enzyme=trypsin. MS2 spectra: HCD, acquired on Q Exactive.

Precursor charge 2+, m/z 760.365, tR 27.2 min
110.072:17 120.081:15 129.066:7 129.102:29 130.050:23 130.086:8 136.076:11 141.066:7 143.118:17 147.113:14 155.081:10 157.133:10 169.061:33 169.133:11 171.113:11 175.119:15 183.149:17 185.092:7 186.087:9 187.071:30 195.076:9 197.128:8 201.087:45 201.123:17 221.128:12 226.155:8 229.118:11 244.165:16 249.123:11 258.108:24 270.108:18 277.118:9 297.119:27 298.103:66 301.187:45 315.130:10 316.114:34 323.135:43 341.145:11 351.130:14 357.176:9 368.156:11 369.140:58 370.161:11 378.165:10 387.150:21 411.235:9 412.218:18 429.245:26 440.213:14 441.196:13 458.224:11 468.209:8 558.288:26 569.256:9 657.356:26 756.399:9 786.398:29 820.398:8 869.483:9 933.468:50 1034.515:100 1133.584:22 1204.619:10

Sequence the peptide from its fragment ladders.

Precursor m/z = 760.365, charge = 2+, neutral mass = 1518.715 Da.

y ions in order from the C-terminus, measured from water plus a proton (19.018):
y1 147.113: +128.095 = K
y2 244.165: +97.052 = P
y3 301.187: +57.022 = G
y4 429.245: +128.058 = Q
y5 558.288: +129.043 = E
y6 657.356: +99.068 = V
y7 786.398: +129.042 = E
y8 933.468: +147.070 = F
y9 1034.515: +101.047 = T
y10 1133.584: +99.069 = V
y11 1204.619: +71.035 = A
Subtracting the last y ion from MH+: 315.10 = a gap (could be E + W, in either order)

From a start of one proton (1.007), the b ions read from the N-terminal end:
b 187.071: +186.064 = a gap (could be W, or A + D, or E + G, in either order)
b 316.114: +129.043 = a gap consistent with E
b 387.150: +71.036 = A

These steps get as far as {186.064}{129.043}AVTFEVEQGPK, leaving the gaps open.

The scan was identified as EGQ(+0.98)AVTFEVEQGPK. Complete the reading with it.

186.064: EG, 186.064 by calculation
129.043: Q(+0.98), 129.043 by calculation
Total: 1518.720 Da calculated, 1518.715 Da from the precursor.

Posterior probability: 0.99
Explained peaks:
147.11 → y(1)
244.17 → y(2)
301.19 → y(3)
429.25 → y(4)
558.29 → y(5)
657.36 → y(6)
786.40 → y(7)
933.47 → y(8)
1034.52 → y(9)
1133.58 → y(10)
1204.62 → y(11)
187.07 → b(2)
316.11 → b(3)
387.15 → b(4)
129.10 → y(1)-18
130.09 → y(1)-17
226.16 → y(2)-18
411.24 → y(4)-18
412.22 → y(4)-17
169.06 → b(2)-18
298.10 → b(3)-18
369.14 → b(4)-18
468.21 → b(5)-18
569.26 → b(6)-18
143.12 → internal AV-28
155.08 → internal GP
171.11 → internal AV
186.09 → internal QG
201.09 → internal Q(+0.98)A
201.12 → internal VT
221.13 → internal TF-28
229.12 → internal EV
249.12 → internal TF
258.11 → internal EQ
277.12 → internal FE
297.12 → internal EQG-18
315.13 → internal EQG
357.18 → internal VEQ
378.17 → internal TFE
120.08 → imm F